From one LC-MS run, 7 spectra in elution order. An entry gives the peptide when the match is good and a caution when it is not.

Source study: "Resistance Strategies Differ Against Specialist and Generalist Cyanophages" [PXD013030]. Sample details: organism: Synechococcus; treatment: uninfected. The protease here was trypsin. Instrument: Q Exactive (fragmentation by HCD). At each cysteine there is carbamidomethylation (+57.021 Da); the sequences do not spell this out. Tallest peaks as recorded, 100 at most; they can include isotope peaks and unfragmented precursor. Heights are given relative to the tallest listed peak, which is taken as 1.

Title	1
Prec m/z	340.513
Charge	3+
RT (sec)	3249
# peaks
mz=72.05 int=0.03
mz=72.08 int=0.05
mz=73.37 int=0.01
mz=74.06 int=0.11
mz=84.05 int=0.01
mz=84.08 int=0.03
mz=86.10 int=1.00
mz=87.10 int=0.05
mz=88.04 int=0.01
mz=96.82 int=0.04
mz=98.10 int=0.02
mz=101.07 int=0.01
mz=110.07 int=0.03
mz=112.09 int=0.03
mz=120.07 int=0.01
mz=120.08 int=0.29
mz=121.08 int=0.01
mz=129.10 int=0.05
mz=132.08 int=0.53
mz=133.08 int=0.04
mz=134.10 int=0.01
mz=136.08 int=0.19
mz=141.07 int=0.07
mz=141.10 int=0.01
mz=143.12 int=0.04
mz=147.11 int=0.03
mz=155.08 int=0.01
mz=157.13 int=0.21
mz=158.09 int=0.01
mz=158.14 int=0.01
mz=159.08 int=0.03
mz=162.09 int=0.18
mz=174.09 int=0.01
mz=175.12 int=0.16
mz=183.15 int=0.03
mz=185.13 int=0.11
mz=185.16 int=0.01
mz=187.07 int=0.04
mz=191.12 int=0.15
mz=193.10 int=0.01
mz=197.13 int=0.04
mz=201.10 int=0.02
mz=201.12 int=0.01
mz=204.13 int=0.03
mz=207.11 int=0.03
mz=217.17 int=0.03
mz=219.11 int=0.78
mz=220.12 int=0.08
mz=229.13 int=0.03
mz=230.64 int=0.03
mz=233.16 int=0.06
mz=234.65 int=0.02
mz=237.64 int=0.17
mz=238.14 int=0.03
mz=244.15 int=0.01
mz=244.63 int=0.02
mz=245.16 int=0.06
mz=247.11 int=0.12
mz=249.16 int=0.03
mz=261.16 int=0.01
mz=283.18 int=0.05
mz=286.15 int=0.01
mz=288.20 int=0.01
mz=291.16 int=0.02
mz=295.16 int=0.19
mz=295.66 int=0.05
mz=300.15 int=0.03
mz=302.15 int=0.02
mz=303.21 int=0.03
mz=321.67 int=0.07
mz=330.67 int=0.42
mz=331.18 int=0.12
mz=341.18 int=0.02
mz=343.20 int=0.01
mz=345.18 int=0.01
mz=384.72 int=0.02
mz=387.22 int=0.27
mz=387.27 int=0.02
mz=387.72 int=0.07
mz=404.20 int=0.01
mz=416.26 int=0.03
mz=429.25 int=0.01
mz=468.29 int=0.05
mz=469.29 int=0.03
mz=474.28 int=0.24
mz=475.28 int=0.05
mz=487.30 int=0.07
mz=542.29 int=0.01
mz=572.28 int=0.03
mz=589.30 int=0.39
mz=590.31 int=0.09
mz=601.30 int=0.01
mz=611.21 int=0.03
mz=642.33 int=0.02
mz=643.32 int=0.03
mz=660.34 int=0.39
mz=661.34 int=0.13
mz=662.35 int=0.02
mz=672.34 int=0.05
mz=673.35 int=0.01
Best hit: no confident match

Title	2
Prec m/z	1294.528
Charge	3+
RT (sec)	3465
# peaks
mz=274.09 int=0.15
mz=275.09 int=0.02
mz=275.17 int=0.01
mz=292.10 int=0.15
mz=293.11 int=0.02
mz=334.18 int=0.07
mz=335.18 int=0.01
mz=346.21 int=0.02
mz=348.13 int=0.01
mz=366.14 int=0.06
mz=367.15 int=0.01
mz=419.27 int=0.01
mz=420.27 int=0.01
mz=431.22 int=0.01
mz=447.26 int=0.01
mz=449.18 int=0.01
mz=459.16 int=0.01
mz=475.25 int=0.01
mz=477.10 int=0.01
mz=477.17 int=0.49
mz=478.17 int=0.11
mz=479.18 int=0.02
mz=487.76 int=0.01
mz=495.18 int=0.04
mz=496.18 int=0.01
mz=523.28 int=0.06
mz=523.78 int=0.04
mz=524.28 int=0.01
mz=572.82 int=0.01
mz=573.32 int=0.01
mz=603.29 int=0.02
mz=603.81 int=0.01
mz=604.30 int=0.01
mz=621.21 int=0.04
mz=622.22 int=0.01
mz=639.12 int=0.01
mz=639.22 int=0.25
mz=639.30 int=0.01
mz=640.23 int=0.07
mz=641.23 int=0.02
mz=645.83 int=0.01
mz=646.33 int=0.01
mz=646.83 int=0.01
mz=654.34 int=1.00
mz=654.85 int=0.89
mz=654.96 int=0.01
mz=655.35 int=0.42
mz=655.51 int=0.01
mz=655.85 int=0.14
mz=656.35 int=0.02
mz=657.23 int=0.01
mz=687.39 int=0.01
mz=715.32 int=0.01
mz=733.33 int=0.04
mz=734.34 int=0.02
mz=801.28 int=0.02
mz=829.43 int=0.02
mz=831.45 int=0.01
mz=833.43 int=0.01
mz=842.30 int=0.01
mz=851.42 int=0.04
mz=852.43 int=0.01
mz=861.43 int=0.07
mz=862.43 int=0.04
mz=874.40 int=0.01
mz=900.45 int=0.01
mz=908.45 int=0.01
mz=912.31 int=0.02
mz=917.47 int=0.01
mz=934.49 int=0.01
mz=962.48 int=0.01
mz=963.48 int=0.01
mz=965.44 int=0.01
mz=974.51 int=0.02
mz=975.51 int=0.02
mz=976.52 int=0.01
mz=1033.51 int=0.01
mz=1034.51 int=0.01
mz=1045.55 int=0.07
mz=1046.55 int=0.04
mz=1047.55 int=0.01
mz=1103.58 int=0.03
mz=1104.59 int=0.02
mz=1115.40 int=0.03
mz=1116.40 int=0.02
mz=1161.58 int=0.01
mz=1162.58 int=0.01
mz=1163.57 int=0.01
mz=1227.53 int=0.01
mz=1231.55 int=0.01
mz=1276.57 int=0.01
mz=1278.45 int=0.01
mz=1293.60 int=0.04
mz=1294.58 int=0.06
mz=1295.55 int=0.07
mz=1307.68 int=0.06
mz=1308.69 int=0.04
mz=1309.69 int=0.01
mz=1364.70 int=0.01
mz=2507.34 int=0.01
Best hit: no confident match

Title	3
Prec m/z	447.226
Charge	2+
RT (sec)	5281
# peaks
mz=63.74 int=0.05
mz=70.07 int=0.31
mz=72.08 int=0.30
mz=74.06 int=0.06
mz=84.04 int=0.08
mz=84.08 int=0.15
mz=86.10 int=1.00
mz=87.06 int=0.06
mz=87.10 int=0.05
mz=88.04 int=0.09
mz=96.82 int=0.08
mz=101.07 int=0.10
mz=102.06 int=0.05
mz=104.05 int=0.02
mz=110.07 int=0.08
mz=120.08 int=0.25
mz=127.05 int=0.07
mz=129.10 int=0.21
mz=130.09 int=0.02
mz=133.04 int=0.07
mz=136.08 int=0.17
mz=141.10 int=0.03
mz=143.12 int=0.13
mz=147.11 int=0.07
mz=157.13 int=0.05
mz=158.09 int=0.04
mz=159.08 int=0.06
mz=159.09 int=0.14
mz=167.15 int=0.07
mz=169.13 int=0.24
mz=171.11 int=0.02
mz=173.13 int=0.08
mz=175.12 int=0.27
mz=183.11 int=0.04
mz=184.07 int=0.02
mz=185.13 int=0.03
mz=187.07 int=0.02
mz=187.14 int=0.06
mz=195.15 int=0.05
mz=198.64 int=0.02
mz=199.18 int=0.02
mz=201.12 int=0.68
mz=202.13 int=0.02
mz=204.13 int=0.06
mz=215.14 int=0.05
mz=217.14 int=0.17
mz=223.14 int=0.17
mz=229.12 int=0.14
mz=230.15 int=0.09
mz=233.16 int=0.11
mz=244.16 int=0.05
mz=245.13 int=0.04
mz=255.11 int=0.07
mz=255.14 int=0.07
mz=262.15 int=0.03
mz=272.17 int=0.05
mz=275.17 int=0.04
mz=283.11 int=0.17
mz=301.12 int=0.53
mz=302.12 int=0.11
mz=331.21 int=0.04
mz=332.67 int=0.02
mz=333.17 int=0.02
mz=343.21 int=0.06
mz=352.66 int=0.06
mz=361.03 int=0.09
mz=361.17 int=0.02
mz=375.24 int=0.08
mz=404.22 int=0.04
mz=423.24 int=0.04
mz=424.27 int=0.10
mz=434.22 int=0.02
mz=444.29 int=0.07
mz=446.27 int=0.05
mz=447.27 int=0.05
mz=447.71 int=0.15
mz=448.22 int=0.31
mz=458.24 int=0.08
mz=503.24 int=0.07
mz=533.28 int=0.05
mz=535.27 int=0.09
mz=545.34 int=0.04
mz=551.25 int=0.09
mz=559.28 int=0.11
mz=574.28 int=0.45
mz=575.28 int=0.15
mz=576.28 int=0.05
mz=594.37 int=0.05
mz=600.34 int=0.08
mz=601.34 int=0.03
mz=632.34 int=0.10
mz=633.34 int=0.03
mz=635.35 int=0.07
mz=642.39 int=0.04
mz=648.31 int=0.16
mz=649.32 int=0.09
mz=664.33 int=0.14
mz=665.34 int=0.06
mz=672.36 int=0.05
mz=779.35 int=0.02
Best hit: DILM[Oxidation]EAGK with an M+1 precursor
Chance of being right: 80%
Next best: something unlisted, 20%
Annotated peaks:
m/z 84.04: imm E-H2O
m/z 84.08: imm K-NH3
m/z 86.10: imm L/I
m/z 87.10: imm L/I 13C
m/z 88.04: a1
m/z 102.06: imm E
m/z 104.05: imm M
m/z 129.10: y1-H2O
m/z 130.09: y1-NH3
m/z 147.11: y1
m/z 201.12: a2
m/z 202.13: a2 13C
m/z 204.13: y2
m/z 229.12: b2
m/z 275.17: y3
m/z 332.67: y6^2
m/z 333.17: y6^2 13C
m/z 404.22: y4
m/z 551.25: y5
m/z 600.34: y6-CH4SO
m/z 601.34: y6-CH4SO 13C
m/z 664.33: y6
m/z 665.34: y6 13C

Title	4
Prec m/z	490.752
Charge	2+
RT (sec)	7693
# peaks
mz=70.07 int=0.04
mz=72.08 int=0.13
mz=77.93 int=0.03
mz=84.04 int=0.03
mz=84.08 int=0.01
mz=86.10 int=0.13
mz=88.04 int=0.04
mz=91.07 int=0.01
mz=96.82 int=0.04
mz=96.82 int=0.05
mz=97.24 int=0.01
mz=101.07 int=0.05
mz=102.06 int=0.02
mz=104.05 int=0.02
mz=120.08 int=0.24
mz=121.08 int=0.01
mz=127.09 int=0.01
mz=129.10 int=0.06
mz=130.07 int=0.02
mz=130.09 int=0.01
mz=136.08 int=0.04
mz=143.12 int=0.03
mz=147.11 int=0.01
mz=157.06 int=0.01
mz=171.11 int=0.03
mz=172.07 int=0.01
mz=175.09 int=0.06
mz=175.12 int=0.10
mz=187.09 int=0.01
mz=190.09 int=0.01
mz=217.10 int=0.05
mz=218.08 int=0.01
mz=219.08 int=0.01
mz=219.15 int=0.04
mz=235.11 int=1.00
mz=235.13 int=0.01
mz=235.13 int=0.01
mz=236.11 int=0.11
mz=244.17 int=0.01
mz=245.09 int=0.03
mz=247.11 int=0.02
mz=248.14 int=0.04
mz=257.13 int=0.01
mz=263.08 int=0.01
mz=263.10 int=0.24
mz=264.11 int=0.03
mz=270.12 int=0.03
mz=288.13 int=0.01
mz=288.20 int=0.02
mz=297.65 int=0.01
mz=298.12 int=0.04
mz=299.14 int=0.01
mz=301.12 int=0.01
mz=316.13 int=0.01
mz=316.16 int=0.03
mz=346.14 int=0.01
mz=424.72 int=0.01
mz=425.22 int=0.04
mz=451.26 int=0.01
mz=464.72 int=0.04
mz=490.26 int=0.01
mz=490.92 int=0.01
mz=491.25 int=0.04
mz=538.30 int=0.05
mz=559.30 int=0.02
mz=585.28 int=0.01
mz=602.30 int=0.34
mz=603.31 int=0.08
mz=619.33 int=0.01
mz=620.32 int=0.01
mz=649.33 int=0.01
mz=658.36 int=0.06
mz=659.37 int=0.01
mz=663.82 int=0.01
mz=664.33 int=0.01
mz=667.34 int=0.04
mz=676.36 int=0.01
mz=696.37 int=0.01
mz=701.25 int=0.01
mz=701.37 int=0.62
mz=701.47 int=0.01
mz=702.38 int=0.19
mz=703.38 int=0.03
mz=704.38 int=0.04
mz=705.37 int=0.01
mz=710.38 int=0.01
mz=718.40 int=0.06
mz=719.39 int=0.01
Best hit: no peptide assigned

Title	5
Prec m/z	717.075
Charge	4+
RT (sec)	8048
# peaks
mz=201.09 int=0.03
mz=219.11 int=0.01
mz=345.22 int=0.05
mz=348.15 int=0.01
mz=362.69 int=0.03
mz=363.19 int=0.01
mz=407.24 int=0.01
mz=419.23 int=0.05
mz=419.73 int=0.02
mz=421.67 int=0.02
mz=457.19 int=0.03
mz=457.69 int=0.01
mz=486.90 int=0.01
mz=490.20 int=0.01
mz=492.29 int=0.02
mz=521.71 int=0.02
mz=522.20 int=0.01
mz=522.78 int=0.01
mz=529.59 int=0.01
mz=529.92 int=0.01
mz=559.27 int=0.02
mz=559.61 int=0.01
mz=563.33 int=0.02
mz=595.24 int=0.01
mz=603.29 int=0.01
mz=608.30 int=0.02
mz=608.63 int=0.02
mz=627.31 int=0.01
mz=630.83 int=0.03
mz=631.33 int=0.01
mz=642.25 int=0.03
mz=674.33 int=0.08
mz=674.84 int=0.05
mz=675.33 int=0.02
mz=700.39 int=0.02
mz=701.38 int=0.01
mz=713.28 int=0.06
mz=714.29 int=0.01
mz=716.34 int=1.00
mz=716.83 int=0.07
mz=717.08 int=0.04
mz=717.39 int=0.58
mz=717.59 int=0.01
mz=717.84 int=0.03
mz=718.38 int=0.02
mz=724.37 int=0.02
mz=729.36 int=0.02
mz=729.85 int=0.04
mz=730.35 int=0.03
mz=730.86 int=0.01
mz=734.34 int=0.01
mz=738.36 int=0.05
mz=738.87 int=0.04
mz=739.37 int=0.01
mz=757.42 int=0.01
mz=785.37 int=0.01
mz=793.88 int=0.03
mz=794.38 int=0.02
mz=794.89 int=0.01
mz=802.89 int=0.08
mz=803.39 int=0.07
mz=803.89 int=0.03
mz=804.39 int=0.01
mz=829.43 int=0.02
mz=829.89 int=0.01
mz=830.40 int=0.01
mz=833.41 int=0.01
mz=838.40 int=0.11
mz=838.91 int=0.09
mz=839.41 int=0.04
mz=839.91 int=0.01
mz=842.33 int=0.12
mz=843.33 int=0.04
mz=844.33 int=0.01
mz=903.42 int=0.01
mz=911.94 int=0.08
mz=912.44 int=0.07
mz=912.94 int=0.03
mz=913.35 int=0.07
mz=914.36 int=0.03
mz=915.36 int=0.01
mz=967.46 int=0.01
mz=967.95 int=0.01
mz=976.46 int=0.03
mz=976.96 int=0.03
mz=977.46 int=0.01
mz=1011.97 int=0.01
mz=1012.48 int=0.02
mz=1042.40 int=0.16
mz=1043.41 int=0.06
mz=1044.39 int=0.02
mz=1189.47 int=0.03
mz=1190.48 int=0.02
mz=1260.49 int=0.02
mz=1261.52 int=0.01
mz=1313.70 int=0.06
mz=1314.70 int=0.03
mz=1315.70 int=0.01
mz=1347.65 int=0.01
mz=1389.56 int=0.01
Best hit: no confident match

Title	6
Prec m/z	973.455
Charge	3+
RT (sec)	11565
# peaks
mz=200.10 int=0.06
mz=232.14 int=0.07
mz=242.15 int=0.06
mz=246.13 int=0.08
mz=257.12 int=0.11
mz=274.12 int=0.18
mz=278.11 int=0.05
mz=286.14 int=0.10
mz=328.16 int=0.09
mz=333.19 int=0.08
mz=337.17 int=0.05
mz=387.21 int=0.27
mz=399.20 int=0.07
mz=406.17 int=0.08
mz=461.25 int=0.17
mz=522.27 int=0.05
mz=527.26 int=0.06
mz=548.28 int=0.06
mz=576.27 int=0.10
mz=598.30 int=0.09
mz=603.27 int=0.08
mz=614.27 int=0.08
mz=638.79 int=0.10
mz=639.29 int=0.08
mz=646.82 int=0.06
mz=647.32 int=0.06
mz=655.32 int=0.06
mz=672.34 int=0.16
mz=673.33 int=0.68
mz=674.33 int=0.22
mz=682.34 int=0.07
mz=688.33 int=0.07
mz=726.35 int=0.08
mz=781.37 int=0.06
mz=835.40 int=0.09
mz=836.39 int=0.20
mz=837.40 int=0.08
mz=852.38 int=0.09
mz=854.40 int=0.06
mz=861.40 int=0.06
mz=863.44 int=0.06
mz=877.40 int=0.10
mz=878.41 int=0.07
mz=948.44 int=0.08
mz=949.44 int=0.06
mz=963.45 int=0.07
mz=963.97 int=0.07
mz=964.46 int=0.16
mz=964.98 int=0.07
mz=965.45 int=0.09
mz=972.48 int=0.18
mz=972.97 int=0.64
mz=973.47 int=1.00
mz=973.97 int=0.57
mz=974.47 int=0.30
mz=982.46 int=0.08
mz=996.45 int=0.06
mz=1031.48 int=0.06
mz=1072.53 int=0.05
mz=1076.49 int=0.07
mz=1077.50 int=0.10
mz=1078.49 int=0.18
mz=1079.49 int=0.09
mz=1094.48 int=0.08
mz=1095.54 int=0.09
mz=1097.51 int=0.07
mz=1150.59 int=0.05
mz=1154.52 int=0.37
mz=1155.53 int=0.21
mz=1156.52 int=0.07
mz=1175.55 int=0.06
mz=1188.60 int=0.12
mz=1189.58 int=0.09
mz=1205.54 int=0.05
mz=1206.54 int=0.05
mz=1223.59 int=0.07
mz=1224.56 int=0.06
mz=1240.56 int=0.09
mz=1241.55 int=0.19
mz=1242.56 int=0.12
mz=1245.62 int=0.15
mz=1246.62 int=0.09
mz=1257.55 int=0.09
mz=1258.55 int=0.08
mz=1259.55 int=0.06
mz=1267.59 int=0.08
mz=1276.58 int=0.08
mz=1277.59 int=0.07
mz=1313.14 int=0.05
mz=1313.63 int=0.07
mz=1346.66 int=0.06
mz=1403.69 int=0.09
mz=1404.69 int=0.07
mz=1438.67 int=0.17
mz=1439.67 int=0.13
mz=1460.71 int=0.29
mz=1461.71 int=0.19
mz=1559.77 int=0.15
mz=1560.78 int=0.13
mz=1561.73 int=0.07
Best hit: no peptide assigned

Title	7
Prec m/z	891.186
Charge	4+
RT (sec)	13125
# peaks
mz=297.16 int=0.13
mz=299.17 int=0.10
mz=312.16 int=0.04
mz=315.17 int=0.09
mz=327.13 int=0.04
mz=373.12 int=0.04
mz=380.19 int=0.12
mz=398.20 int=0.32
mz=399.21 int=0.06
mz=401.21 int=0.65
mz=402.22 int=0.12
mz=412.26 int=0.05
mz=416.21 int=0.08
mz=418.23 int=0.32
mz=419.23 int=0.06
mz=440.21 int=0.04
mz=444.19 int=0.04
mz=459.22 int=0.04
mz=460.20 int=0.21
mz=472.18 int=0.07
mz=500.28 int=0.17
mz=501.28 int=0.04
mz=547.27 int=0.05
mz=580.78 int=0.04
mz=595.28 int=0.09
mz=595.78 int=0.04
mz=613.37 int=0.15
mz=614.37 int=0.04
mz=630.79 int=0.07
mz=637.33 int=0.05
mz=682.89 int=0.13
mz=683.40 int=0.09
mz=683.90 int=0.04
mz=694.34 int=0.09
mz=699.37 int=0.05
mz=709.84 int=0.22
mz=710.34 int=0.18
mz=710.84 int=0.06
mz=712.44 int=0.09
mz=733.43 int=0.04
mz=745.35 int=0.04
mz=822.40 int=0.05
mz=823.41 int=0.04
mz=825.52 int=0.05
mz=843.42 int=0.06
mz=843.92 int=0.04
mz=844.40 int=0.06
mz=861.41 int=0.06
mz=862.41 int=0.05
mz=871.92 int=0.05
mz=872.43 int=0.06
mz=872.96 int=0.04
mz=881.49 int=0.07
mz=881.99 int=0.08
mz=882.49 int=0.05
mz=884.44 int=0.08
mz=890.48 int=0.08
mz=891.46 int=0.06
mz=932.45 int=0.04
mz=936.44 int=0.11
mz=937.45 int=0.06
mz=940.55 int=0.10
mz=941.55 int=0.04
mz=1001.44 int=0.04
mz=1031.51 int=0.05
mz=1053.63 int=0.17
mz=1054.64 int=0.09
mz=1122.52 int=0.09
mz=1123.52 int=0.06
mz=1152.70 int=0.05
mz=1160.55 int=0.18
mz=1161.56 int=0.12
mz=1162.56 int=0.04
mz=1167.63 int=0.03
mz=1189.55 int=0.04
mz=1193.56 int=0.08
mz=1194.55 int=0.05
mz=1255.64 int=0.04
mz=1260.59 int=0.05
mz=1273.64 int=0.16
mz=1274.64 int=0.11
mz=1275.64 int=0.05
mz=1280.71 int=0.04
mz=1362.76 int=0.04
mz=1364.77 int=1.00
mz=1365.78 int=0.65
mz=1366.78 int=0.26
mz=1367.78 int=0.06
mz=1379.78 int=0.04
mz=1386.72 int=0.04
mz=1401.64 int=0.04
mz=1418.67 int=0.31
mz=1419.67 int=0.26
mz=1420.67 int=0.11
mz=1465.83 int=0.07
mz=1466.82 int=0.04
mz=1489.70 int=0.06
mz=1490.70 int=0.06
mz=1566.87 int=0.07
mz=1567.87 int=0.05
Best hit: no confident match
Part of the spectrum fits: VNTTPDVLDLVLVPER (2+, m/z 890.50): b3 315.17, y3 401.21, b4 416.21, y4 500.28, y5 613.37, y6 712.44, y7 825.52, y8 940.55, y9 1053.63, y10 1152.70, b11 1167.63, b12 1280.71, y12 1364.77, b13 1379.78, y13 1465.83, y14 1566.87